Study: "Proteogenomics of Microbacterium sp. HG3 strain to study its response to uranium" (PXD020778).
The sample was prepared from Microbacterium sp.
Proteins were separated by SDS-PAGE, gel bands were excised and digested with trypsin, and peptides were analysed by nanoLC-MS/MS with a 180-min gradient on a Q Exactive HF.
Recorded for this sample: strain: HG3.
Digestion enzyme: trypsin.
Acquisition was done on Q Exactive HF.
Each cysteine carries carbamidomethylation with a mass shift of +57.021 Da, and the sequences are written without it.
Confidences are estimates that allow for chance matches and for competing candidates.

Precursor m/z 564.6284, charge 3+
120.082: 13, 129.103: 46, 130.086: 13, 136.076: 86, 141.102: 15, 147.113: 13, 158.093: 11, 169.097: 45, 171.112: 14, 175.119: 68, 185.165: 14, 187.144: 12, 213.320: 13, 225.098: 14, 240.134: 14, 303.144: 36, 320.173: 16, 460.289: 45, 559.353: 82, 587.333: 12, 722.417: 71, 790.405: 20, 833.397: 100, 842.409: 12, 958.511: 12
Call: YRPAVMDHYVTLAR
Match confidence: confident
Competing matches: none in contention
PTMs: none; Chemical formula: C76H118N22O20S; Calculated mass: 1690.8613 Da; Bond coverage: 7 of 13; Precursor neutral mass: 1690.863 Da; Order not fixed by the main ion series: Y1-R2, P3-V5, M6-D7, T11-A13
Labelled peaks: 175.119 = y1 | 460.289 = y4 | 559.353 = y5 | 722.417 = y6 | 320.173 = b2 | 587.333 = b5 | 833.397 = b7 | 158.093 = y1-NH3 | 303.144 = b2-NH3 | 141.102 = PA-CO internal | 169.097 = PA internal | 171.112 = AV internal | 136.076 = immonium Y